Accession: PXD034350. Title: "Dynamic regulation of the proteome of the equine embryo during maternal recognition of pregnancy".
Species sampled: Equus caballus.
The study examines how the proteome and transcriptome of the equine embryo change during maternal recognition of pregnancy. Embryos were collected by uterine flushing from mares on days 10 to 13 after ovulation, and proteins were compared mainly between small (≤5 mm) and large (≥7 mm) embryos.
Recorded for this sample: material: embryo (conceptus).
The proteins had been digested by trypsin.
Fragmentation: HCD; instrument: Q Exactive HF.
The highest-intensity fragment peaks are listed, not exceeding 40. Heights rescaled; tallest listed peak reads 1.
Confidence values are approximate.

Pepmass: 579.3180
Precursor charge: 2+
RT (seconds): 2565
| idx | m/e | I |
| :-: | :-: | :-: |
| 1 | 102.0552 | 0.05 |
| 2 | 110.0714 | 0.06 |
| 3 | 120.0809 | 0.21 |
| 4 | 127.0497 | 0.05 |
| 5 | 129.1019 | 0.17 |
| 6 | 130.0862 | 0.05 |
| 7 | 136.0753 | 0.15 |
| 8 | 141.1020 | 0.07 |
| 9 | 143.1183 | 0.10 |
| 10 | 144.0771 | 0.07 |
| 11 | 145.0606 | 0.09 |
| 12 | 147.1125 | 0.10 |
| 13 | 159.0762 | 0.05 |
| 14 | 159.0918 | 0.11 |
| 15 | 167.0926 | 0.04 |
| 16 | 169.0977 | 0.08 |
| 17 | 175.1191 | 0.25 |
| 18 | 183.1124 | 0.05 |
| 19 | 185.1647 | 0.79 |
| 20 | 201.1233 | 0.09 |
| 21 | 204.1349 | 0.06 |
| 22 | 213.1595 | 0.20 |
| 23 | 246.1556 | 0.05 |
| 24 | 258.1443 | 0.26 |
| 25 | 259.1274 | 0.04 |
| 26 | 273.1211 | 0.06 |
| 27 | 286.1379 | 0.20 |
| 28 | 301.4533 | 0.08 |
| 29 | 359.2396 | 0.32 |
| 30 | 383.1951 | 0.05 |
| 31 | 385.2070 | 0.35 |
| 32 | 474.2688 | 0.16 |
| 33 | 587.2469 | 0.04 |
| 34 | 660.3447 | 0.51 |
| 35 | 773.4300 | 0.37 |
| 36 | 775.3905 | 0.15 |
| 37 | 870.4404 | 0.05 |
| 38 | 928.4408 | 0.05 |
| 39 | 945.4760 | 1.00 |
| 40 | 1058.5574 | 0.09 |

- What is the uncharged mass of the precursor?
  First m/z − 1.00728, then × 2: 1156.621 Da.

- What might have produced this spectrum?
  VID(+57.02)LWDLAR
Probability correct: 0.90

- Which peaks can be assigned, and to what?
  159.0918	immonium W
175.1191	y1
185.1647	a2
213.1595	b2
246.1556	y2
258.1443	internal ID(+57.02)-CO
286.1379	internal ID(+57.02)
359.2396	y3
385.2070	b3
474.2688	y4
587.2469	internal D(+57.02)LWD
660.3447	y5
773.4300	y6
945.4760	y7
1058.5574	y8